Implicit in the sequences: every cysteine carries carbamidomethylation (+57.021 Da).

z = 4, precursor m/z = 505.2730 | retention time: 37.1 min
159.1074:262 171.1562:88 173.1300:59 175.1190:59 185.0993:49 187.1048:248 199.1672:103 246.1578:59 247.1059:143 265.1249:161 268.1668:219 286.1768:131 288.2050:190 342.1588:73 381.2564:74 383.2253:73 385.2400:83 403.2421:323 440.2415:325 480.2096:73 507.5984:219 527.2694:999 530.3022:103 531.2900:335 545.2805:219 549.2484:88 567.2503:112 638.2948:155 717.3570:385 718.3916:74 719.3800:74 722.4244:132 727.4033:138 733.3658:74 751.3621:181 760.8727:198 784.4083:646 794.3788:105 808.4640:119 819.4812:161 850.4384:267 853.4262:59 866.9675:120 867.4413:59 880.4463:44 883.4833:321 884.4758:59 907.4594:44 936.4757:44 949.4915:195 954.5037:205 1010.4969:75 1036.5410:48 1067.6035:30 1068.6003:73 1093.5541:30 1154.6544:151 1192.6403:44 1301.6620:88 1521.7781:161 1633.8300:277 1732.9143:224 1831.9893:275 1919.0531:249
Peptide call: VSVVLGGDHSLAVGSISGHAR
Chance of being right: 0.99
Matched intensity: 48%
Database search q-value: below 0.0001
Marked peaks: y1 = 175.1190, y2 = 246.1578, y4 = 440.2415, y5 = 527.2694, y8 = 784.4083, y9 = 883.4833, y10 = 954.5037, y11 = 1067.6035, y16++ = 760.8727, y16+++ = 507.5984, y17 = 1633.8300, y17+++ = 545.2805, y18 = 1732.9143, y18++ = 866.9675, y19 = 1831.9893, b2 = 187.1048, b3 = 286.1768, b4 = 385.2400, b8 = 727.4033, b3-H2O = 268.1668

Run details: Digestion protease: trypsin.